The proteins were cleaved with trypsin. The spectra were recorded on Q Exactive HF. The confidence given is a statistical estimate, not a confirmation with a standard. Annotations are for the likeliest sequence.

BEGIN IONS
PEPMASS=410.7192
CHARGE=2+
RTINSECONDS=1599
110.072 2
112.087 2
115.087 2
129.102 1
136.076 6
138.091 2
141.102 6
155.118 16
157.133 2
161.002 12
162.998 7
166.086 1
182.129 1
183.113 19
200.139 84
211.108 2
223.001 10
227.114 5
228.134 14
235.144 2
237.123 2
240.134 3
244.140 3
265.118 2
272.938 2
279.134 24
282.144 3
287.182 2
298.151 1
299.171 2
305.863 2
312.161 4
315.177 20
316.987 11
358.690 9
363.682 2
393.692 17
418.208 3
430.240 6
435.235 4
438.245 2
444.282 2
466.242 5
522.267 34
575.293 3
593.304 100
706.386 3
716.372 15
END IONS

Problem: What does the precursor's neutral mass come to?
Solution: M = (m/z − 1.00728) × 2 = 819.424 Da.

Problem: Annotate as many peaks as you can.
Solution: y2+ = 279.134 | y3+ = 435.235 | y4+ = 522.267 | y5+ = 593.304 | y6+ = 706.386 | b2+ = 228.134 | b3+ = 299.171 | y3-NH3+ = 418.208 | y5-H2O+ = 575.293 | b2-NH3+ = 211.108 | b3-NH3+ = 282.144 | a2+ = 200.139 | internal SR = 244.140 | internal ASR = 315.177 | Imm-R-NH3 = 112.087 | Imm-Y = 136.076

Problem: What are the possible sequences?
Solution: NLASRPY
Estimated confidence: 99%
Close rivals: none close